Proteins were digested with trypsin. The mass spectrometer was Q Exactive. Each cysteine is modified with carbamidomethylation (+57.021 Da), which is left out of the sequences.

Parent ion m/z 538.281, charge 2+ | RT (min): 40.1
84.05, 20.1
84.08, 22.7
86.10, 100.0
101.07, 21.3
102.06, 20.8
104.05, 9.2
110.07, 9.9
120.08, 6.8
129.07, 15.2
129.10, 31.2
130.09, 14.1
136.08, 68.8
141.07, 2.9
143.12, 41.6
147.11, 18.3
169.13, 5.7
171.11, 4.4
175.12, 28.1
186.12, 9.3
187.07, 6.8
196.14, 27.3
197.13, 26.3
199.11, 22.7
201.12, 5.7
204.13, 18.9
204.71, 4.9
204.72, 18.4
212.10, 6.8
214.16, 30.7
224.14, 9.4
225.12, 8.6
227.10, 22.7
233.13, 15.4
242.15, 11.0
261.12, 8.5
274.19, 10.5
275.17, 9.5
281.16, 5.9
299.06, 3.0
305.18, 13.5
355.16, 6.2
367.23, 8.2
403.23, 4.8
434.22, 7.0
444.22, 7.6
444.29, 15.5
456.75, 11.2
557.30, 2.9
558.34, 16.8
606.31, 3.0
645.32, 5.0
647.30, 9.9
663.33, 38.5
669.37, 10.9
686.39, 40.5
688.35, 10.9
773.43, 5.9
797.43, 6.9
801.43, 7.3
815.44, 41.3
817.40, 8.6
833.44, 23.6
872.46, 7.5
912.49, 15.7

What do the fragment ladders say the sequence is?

The precursor, m/z 538.281 with charge state 2+, has neutral mass 1074.547 Da.

From the C-terminus, the y series, with water plus one proton (19.018) as its origin:
y1 175.12: +156.10 = R
y2 274.19: +99.07 = V
y4 444.29: +170.10 = maybe A + V, or G + L/I; order not shown
y5 558.34: +114.05 = N
y6 686.39: +128.05 = Q
y7 815.44: +129.05 = E
y8 912.49: +97.05 = P
Remainder from the last y ion to MH+: 163.06 = Y

Putting the steps together: YPEQN{170.10}VR. This is not a full sequence.

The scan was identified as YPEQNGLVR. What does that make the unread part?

170.10: GL, 170.106 by calculation
The peptide's calculated mass is 1074.546 Da.

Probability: 99%
Explained peaks:
immonium L/I 86.10
immonium Y 136.08
y7 815.44
y6 686.39
y1 175.12
immonium Q 101.07
immonium E 102.06
immonium E-H2O 84.05
y5 558.34
y8 912.49
y4 444.29
a2 233.13
y8++ 456.75
y6-NH3 669.37
y2 274.19
b2 261.12
y7-H2O 797.43
PEQ internal 355.16